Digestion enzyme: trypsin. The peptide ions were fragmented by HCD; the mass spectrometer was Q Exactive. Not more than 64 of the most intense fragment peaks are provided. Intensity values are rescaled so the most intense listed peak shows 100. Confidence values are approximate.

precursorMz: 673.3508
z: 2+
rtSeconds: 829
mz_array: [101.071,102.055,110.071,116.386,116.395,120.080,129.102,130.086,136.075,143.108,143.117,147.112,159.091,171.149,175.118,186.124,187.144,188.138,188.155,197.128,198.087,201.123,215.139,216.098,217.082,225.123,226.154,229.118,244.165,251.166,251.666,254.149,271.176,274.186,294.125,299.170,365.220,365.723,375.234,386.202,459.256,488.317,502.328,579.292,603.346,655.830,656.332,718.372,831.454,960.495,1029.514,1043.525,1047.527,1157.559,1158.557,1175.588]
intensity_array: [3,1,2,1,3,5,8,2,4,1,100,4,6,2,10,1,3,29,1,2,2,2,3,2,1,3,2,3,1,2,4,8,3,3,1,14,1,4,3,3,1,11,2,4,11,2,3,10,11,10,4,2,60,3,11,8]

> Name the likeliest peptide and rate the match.
(cam)-LQSELDDLTVR (prob. 85%) or something else (prob. 15%)

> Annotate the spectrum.
143.12: a1, 1047.53: y9, 299.17: b2, 1158.56: y10-17, 603.35: y5, 831.45: y7, 488.32: y4, 175.12: y1, 960.50: y8, 718.37: y6, 1175.59: y10, 579.29: y10-18^2, 1029.51: y9-18, 375.23: y3, 271.18: a2, 101.07: imm. Q, 386.20: b3, 187.14: int. LT-28, 215.14: int. LT, 229.12: int. LD, 274.19: y2, 198.09: int. QS-18, 201.12: int. TV, 216.10: int. QS, 197.13: int. LT-18, 102.06: imm. E, 217.08: int. SE